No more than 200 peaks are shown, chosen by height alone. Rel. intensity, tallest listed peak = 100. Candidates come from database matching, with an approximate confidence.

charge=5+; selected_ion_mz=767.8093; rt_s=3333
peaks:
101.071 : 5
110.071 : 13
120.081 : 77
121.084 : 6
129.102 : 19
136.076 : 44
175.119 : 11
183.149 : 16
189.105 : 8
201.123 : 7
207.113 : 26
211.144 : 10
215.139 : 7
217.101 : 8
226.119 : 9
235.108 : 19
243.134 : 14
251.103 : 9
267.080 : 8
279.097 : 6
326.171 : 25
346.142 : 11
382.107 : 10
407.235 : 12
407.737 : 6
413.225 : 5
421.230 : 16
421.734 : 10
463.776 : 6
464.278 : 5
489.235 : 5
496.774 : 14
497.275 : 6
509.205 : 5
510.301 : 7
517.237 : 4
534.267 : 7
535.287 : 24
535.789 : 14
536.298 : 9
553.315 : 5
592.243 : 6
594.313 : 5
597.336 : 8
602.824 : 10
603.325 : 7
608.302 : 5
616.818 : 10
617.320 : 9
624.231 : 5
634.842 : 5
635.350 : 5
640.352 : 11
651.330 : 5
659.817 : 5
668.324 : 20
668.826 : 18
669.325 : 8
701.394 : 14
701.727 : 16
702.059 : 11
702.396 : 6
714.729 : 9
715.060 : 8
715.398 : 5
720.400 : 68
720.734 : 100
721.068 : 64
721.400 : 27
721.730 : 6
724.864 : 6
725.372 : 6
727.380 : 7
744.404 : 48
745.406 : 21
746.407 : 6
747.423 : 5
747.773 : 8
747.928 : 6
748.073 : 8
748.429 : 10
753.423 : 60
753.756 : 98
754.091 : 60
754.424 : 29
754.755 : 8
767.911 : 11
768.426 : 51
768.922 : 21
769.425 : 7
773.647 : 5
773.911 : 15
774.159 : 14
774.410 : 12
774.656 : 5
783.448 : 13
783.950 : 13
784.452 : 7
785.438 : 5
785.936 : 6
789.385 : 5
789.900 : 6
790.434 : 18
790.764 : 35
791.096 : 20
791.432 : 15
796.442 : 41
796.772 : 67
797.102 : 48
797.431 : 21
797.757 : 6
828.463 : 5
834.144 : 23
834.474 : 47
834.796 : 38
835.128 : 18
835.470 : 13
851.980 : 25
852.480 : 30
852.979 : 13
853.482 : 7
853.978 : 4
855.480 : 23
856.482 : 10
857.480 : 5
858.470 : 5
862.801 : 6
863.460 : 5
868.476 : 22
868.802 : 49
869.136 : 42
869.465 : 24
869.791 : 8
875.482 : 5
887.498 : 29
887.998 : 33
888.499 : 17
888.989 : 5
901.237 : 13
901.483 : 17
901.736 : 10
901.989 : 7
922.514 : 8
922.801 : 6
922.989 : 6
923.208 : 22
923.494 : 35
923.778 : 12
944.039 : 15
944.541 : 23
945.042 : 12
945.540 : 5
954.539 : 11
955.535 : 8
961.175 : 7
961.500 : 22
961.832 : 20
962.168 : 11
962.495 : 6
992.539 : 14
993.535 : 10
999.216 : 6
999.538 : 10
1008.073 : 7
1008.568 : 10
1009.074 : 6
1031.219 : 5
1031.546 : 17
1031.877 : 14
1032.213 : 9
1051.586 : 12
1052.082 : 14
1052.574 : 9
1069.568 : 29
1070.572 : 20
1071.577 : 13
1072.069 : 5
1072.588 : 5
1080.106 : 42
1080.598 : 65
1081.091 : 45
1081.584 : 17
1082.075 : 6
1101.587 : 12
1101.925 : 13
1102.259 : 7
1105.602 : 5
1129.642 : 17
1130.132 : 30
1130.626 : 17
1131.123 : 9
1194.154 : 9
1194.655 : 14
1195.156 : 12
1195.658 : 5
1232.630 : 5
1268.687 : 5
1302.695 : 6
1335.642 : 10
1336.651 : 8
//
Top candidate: FSGNKPLPLDYCLEVGSQLAHALLYLHSKNLTHR
Confidence in the match: 0.99
Monoisotopic mass: 3834.0039 Da
Mass error: +1.6 ppm
Intensity explained: 69%
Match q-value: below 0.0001
Source protein: Serine/threonine protein kinase (Amuc_0078, B2ULD4)
Residues: 133-166
Order not fixed by the main ion series: F1-S2, G3-K5, P6-L7, S28-K29, N30-L31, T32-H33
Marked peaks: 720.734 = y19^3 iso1; 753.756 = y20^3 iso1; 120.081 = imm. F; 720.400 = y19^3; 796.772 = y21^3 iso1; 1080.598 = y19^2 iso1; 721.068 = y19^3 iso2; 754.091 = y20^3 iso2; 753.423 = y20^3; 868.802 = y23^3 iso1; 797.102 = y21^3 iso2; 744.404 = b7; 1081.091 = y19^2 iso2; 136.076 = imm. Y; 869.136 = y23^3 iso2; 1080.106 = y19^2; 796.442 = y21^3; 887.998 = y15^2 iso1; 852.480 = y14^2 iso1; 1069.568 = b10; 887.498 = y15^2; 754.424 = y20^3 iso3; 721.400 = y19^3 iso3; 851.980 = y14^2; 326.171 = int. PLD; 535.287 = b10^2; 869.465 = y23^3 iso3; 855.480 = y7; 944.541 = y16^2 iso1; 868.476 = y23^3; 797.431 = y21^3 iso3; 745.406 = b7 iso1; 668.324 = b12^2; 1070.572 = b10 iso1; 235.108 = b2; 668.826 = b12^2 iso1; 1081.584 = y19^2 iso3; 1129.642 = y20^2; 888.499 = y15^2 iso2; 1031.546 = y27^3 iso1; 421.230 = b8^2; 701.727 = y18^3 iso1; 183.149 = int. PL-CO; 944.039 = y16^2; 1194.655 = y21^2 iso1; 1031.877 = y27^3 iso2; 701.394 = y18^3; 992.539 = y8; 243.134 = int. LE; 535.789 = b10^2 iso1; 496.774 = y8^2; 1052.082 = y18^2 iso1; 852.979 = y14^2 iso2; 783.448 = y13^2; 783.950 = y13^2 iso1; 110.071 = imm. H; 1071.577 = b10 iso2; 1051.586 = y18^2; 945.042 = y16^2 iso2; 1195.156 = y21^2 iso2; 175.119 = y1; 954.539 = b9; 702.059 = y18^3 iso2; 640.352 = y5; 346.142 = int. CLE; 1008.568 = y17^2 iso1; 856.482 = y7 iso1; 382.107 = int. DYC; 748.429 = y12^2 iso1; 993.535 = y8 iso1; 1335.642 = b12; 211.144 = int. PL; 421.734 = b8^2 iso1; 616.818 = b11^2; 251.103 = int. DY-CO; 617.320 = b11^2 iso1; 1194.154 = y21^2; 1032.213 = y27^3 iso3; 267.080 = int. YC; 955.535 = b9 iso1; 217.101 = b2-H2O; 669.325 = b12^2 iso2; 1336.651 = b12 iso1; 961.175 = y25^3; 215.139 = int. LT; 1008.073 = y17^2; 853.482 = y14^2 iso3; 727.380 = b7-NH3; 534.267 = b5; 784.452 = y13^2 iso2; 497.275 = y8^2 iso1; 121.084 = imm. F iso1; 592.243 = int. PLDYC; 746.407 = b7 iso2; 747.928 = y12^2; 724.864 = b13^2; 702.396 = y18^3 iso3; 1009.074 = y17^2 iso2; 279.097 = int. DY; 101.071 = imm. Q; 789.385 = b14^2; 489.235 = int. PLDY; 608.302 = b11-NH3^2; 1031.219 = y27^3; 945.540 = y16^2 iso3; 413.225 = y3; 634.842 = y10^2; 857.480 = y7 iso2; 553.315 = y9^2; 1268.687 = y10; 1072.588 = b10 iso3; 659.817 = b12-NH3^2; 1232.630 = b11; 509.205 = int. YCLE; 1195.658 = y21^2 iso3; 517.237 = b5-NH3

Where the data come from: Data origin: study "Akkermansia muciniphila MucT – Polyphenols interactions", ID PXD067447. Sampled organism(s): Akkermansia muciniphila ATCC BAA-835. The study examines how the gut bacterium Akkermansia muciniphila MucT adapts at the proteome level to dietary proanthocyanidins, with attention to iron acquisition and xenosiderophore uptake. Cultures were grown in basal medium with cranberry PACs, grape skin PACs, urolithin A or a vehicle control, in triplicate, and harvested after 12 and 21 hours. Experimental condition: strain: MucT (ATCC BAA-835); material: cells; medium: basal medium; treatment: vehicle control; time: 21 h. Proteolysis was carried out with trypsin. Mass spectrometer: Orbitrap Exploris 480. Fragmentation method: HCD.